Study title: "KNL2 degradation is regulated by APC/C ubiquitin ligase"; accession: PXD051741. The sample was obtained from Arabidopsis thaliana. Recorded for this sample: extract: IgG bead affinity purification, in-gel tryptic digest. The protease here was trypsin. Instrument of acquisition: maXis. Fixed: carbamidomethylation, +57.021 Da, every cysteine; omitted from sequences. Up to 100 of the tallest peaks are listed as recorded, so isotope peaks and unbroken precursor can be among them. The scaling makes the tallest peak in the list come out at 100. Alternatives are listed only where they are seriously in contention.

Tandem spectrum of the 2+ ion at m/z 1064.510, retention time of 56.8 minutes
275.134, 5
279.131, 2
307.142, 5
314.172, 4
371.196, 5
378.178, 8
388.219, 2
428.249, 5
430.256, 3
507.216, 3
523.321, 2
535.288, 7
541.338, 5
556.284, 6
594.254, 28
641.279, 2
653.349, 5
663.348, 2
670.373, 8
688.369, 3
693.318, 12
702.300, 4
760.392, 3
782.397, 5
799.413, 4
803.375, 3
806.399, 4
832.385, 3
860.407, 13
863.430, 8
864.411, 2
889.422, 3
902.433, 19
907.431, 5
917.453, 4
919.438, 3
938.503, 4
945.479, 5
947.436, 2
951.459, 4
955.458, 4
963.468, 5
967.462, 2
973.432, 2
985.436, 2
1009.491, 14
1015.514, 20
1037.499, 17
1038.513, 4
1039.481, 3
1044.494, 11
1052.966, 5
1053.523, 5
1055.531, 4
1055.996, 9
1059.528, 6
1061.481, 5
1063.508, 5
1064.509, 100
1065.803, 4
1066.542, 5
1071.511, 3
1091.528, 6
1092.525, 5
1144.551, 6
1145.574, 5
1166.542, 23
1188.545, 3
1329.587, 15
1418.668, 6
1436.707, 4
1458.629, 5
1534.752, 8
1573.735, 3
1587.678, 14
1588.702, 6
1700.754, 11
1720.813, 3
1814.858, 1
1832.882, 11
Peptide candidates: {"ISNLLEEYESSGLVSEACK": 0.99}
Formula: C90H146N22O35S | Calculated monoisotopic mass: 2127.0042 Da | Share of listed intensity explained: 56% | Cleavages seen: 14 of 18 | Neutral mass: 2127.005 Da | Order not shown by the fragments: I1-N3, C18-K19
Fragment ions: y2 = 307.142 | y3 = 378.178 | b4 = 428.249 | y4 = 507.216 | b5-H2O = 523.321 | b5 = 541.338 | y5 = 594.254 | b6-NH3 = 653.349 | b6 = 670.373 | y6 = 693.318 | b7-NH3 = 782.397 | b7 = 799.413 | y7 = 806.399 | y8 = 863.430 | y16²⁺ = 907.431 | y17-H2O²⁺ = 955.458 | y10 = 1037.499 | precursor-NH3²⁺ = 1055.996 | precursor²⁺ = 1064.509 | b9 = 1091.528 | b9 13C = 1092.525 | y11 = 1166.542 | y12 = 1329.587 | b13-NH3 = 1418.668 | y13 = 1458.629 | b14 = 1534.752 | y14 = 1587.678 | y15 = 1700.754